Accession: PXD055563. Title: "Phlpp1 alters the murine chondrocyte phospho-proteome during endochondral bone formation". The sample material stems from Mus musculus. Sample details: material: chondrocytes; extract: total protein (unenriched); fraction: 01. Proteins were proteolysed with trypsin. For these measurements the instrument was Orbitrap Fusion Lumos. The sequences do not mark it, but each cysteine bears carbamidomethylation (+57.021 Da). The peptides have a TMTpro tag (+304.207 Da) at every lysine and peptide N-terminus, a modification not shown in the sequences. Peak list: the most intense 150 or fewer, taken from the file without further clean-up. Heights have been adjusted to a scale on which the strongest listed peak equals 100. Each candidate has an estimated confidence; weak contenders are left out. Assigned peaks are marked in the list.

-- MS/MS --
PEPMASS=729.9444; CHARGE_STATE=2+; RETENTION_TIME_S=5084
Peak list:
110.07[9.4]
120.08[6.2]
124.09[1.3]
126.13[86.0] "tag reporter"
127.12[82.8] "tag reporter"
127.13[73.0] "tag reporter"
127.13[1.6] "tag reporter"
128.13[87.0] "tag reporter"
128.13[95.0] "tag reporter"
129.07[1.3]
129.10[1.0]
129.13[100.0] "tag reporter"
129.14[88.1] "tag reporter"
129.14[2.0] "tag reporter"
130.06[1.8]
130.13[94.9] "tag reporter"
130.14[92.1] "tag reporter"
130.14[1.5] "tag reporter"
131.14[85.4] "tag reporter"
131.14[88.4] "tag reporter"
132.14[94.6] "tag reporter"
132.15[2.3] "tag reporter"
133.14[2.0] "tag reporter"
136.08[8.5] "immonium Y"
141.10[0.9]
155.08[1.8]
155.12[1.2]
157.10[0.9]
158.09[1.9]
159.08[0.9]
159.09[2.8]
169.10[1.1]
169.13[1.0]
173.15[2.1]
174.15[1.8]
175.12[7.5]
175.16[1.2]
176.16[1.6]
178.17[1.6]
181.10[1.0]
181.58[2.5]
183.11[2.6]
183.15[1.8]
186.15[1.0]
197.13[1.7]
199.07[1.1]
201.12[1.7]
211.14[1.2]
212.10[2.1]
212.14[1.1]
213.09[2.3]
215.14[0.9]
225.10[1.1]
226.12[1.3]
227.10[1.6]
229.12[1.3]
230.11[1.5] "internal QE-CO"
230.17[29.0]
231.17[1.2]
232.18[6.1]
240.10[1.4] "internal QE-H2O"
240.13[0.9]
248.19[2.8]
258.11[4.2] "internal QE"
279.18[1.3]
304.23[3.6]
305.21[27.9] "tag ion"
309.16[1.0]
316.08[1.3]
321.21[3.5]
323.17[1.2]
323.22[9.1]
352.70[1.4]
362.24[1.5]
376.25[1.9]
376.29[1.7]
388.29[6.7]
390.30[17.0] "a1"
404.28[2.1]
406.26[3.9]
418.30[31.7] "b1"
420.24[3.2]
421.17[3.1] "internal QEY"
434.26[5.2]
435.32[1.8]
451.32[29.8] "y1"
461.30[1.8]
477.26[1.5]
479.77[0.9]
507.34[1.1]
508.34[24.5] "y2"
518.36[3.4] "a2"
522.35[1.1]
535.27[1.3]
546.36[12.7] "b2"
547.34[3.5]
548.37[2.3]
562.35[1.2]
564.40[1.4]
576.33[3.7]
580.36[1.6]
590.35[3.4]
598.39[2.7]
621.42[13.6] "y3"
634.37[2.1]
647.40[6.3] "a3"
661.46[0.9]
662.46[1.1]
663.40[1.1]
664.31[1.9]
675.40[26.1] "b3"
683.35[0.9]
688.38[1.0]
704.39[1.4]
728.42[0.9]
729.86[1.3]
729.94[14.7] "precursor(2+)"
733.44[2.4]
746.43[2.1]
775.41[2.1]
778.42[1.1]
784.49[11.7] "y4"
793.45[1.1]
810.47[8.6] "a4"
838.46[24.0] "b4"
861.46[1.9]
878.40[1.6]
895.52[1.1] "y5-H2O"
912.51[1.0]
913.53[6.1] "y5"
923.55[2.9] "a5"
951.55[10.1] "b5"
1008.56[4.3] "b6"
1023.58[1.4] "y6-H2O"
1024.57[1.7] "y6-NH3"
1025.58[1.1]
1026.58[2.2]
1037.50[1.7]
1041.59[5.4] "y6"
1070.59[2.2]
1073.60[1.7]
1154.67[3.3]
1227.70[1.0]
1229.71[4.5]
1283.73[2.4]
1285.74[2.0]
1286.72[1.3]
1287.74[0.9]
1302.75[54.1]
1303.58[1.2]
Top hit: LQEYLGK - confident, 99%
Modified residues: only the fixed ones
Calculated mass: 1457.8739 Da
Bond coverage: 6 of 6
From protein: La-related protein 1 (Larp1, Q6ZQ58)
Protein's organism: Mus musculus
Precursor neutral mass: 1457.874 Da